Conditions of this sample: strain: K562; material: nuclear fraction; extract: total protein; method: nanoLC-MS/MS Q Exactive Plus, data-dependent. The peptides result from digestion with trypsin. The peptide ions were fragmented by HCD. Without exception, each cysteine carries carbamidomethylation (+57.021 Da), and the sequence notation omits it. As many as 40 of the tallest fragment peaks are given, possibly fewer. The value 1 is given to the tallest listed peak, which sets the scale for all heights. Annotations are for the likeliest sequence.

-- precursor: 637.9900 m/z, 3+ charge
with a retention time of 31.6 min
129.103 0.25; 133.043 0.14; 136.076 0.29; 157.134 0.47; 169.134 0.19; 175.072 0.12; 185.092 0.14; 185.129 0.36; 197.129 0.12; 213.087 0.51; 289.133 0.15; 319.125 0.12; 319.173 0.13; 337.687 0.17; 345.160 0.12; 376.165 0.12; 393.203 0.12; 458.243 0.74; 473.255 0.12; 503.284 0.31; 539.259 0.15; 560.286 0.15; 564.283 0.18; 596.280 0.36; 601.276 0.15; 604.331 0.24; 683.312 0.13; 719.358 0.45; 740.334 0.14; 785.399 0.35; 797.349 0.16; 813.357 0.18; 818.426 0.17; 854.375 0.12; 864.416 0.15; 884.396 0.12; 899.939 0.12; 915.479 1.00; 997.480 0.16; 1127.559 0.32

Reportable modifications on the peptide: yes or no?
The answer is no.

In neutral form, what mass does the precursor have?
In daltons, 1910.948, from (m/z − 1.00728) × 3.

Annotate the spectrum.
503.284 [y5] | 604.331 [y6 +T] | 719.358 [y7 +D] | 818.426 [y8 +V] | 915.479 [y9 +P] | 458.243 [y9++] | 1127.559 [y11 +PD] | 564.283 [y11++] | 864.416 [y16++] | 899.939 [y17++ +A] | 185.129 [b2 +IA] | 345.160 [b3 +C] | 473.255 [b4 +K] | 560.286 [b5 +S] | 785.399 [b7 +PQ] | 393.203 [b7++] | 997.480 [b9 +PD] | 129.103 [y1-H2O] | 539.259 [b10-NH3++] | 157.134 [a2] | 169.134 [int. PV-CO] | 185.092 [int. SP] | 197.129 [int. PV] | 213.087 [int. PD] | 289.133 [int. CK] | 376.165 [int. CKS] | 133.043 [immonium C(cam)]

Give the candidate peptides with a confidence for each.
IACKSPQPDPVDTPASTK, very strong

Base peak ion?
The ion y9 gives the peak at m/z 915.479; it corresponds to the last 9 residues (PVDTPASTK), charge 1+.